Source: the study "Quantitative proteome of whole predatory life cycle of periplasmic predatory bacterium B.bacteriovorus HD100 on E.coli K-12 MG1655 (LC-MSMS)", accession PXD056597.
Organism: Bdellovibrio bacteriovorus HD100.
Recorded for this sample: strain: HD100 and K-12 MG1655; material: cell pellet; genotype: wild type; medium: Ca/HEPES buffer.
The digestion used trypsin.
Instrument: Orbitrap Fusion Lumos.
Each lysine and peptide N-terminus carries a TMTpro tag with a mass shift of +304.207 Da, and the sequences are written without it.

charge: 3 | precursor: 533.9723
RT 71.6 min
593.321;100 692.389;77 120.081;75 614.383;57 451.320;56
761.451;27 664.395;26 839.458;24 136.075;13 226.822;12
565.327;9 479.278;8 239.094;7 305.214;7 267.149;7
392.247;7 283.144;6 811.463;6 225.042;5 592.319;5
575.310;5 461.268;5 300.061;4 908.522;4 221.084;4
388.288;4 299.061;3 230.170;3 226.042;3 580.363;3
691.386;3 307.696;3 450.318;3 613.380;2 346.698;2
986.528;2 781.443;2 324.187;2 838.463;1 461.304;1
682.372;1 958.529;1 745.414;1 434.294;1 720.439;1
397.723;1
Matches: {"SSNVFFYK": "99%"}
Modifications: only the fixed ones; Theoretical neutral mass: 1598.8954 Da; Precursor mass error: -0.2 ppm; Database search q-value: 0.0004; Measured neutral mass: 1598.895 Da
Matched peaks: 593.321 (b3) | 692.389 (b4) | 120.081 (imm F) | 614.383 (y2) | 451.320 (y1) | 761.451 (y3) | 664.395 (a4) | 839.458 (b5) | 136.075 (imm Y) | 565.327 (a3) | 479.278 (b2) | 305.214 (cleaved tag) | 392.247 (b1) | 811.463 (a5) | 575.310 (b3-H2O) | 461.268 (b2-H2O) | 908.522 (y4) | 307.696 (y2 2+) | 986.528 (b6) | 958.529 (a6) | 434.294 (y1-NH3)